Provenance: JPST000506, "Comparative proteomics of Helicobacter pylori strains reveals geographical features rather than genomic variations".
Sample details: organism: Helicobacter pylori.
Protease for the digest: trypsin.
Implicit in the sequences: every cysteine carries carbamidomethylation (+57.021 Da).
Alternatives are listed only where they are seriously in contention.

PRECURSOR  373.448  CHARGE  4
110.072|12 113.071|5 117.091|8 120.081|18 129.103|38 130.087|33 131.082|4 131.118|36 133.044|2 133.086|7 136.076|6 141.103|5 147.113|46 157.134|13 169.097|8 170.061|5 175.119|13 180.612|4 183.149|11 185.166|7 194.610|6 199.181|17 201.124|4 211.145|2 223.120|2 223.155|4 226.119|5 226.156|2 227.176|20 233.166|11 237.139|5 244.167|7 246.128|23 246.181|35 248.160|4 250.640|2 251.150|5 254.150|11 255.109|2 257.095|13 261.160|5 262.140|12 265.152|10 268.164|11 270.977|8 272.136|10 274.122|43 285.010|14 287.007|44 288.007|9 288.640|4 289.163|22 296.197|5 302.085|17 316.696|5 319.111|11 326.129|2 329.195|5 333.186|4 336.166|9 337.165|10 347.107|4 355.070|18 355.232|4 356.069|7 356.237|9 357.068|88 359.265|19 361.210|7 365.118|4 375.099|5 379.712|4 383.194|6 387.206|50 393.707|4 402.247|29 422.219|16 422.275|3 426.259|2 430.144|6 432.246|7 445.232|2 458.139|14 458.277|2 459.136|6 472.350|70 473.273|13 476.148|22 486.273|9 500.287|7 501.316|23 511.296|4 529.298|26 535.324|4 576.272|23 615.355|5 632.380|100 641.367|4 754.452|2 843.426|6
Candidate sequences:
  HIHGMPLGM(ox)VLNR (90%)
Modified residues: oxidation on M9
Molecular formula: C64H107N21O16S2
Monoisotopic mass: 1489.7646 Da
Matched intensity: 14%
Cleavages seen: 11 of 12
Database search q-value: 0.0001
Stretches of unproven order: H1-I2
Identified fragments: 110.072 H immonium | 175.119 y_1 | 194.610 b_3 2+ | 223.120 b_4 2+ | 223.155 a_2 | 251.150 b_2 | 272.136 y_2-NH3 | 288.640 b_5 2+ | 289.163 y_2 | 337.165 b_6 2+ | 393.707 b_7 2+ | 402.247 y_3 | 422.219 b_8 2+ | 445.232 b_4 | 501.316 y_4 | 576.272 b_5 | 843.426 b_8